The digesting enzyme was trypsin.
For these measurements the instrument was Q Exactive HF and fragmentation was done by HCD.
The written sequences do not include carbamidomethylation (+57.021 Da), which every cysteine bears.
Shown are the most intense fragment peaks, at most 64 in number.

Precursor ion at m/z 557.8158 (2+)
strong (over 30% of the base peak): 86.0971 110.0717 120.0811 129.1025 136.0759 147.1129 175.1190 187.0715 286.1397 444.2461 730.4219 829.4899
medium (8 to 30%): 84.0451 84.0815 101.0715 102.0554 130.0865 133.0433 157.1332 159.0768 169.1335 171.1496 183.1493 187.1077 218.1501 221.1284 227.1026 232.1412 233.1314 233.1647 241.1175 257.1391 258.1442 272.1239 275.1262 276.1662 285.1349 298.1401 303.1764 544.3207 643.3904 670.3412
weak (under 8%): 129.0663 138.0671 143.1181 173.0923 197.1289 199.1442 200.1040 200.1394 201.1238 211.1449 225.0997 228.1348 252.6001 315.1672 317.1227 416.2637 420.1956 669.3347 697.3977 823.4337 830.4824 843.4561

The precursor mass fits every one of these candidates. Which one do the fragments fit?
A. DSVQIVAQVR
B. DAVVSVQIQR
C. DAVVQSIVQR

DAVVSVQIQR (B).

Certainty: 0.99
Peak labels:
y1 175.1190
y2 303.1764
y3 416.2637
y4 544.3207
y5 643.3904
y6 730.4219
y7 829.4899
b2 187.0715
b3 286.1397
a2 159.0768
a3 258.1442
internal SVQ 315.1672
imm. Q-NH3 84.0451
imm. L/I 86.0971
imm. Q 101.0715